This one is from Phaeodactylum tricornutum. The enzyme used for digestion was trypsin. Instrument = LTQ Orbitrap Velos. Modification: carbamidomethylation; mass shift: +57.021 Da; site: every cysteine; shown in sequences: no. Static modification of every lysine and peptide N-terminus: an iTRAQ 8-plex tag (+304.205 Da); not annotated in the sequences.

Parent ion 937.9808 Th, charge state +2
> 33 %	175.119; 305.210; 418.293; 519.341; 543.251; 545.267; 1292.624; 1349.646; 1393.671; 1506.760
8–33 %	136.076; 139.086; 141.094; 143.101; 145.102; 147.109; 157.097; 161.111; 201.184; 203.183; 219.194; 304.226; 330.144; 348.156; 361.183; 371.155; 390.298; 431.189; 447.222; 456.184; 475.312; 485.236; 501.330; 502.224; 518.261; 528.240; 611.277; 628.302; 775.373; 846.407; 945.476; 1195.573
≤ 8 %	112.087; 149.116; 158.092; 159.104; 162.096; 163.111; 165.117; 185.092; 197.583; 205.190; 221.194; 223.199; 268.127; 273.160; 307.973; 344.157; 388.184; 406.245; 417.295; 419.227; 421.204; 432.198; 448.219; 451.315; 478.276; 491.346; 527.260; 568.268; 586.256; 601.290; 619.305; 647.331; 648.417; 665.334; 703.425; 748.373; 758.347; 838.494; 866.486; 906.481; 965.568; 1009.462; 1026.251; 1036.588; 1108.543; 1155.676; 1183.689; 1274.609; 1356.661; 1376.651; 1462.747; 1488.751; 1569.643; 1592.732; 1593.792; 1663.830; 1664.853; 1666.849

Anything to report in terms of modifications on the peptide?
Yes, this peptide carries oxidation on M9.

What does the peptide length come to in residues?
Number of residues: 14.

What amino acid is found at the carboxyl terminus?
Arginine [R].

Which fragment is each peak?
1292.624  y12-CH4SO
418.293  b1
1393.671  y13-CH4SO
305.210  cleaved tag
175.119  y1
545.267  y5
519.341  b2
528.240  y5-NH3
390.298  a1
501.330  b2-H2O
846.407  y8-CH4SO
628.302  y6-CH4SO
945.476  y9-CH4SO
1195.573  y11-CH4SO
361.183  y3
348.156  internal-PSY
775.373  y7-CH4SO
518.261  internal-PSYVA
136.076  imm. Y
431.189  y4-NH3
447.222  internal-PSYV
330.144  internal-PSY-H2O
371.155  internal-PSGE
1108.543  y10-CH4SO
158.092  y1-NH3
1036.588  b7
866.486  b5
838.494  a5
527.260  y5-H2O
344.157  y3-NH3
491.346  a2
421.204  internal-SYVA
965.568  b6
1009.462  y9
448.219  y4
703.425  b4
112.087  imm. R-NH3
1183.689  b8

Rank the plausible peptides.
ITPSYVAFM[+15.9949]PSGER
Posterior probability: 0.99

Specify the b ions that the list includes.
b1, b2, b4, b5, b6, b7 and b8.

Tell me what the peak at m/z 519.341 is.
That's b2 at m/z 519.341, in other words the first 2 residues (IT), charge 1+.